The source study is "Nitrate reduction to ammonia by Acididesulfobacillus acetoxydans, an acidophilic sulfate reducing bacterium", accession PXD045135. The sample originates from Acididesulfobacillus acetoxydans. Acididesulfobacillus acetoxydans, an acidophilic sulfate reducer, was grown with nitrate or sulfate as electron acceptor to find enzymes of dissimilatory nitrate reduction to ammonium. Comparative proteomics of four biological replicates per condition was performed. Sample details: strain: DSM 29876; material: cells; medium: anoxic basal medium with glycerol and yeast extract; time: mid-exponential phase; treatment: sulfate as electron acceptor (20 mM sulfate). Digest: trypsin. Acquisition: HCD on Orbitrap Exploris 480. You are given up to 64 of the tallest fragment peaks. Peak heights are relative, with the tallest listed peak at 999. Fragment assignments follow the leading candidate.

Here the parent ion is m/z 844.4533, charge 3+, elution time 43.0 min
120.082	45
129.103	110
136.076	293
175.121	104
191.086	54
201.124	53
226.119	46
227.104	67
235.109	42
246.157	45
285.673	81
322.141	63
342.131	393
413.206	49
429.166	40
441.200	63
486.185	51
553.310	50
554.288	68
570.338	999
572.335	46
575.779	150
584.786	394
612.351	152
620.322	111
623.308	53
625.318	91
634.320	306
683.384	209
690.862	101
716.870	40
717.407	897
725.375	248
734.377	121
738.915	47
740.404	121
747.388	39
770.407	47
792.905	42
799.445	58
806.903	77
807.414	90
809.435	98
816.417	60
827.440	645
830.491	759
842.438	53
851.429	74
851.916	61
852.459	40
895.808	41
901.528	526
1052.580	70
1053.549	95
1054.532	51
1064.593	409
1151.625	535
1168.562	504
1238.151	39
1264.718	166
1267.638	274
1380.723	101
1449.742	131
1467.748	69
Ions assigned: [(120.082, "Imm-F"), (136.076, "Imm-Y"), (175.121, "y1"), (201.124, "internal-LS"), (226.119, "internal-PQ"), (227.104, "internal-PE"), (235.109, "internal-YA"), (246.157, "y2"), (285.673, "y5^2"), (322.141, "internal-SYA"), (342.131, "internal-PED"), (429.166, "internal-SPED"), (441.200, "internal-PEDV"), (553.310, "y5-NH3"), (554.288, "internal-PEDVL"), (570.338, "y5"), (575.779, "b12-H2O^2"), (584.786, "b12^2"), (612.351, "b6"), (625.318, "b13-H2O^2"), (634.320, "b13^2"), (683.384, "b7"), (690.862, "b14^2"), (717.407, "y6"), (725.375, "b15-H2O^2"), (734.377, "b15^2"), (740.404, "b8"), (799.445, "a9"), (806.903, "b16-H2O^2"), (809.435, "b9-H2O"), (827.440, "b9"), (830.491, "y7"), (851.429, "b17^2"), (901.528, "y8"), (1064.593, "y9"), (1151.625, "y10"), (1168.562, "b12"), (1264.718, "y11"), (1267.638, "b13"), (1380.723, "b14"), (1449.742, "b15-H2O"), (1467.748, "b15")]
Suggested sequence: RDLGGLAGSPEDVLSYALFPQVAR [0.99]
Theoretical neutral mass: 2530.3180 Da
Precursor mass error: +7.9 ppm
Matched intensity: 88%
Observed mass: 2530.338 Da
Residues whose order the peaks leave open: R1-L6, P10-D12, P20-V22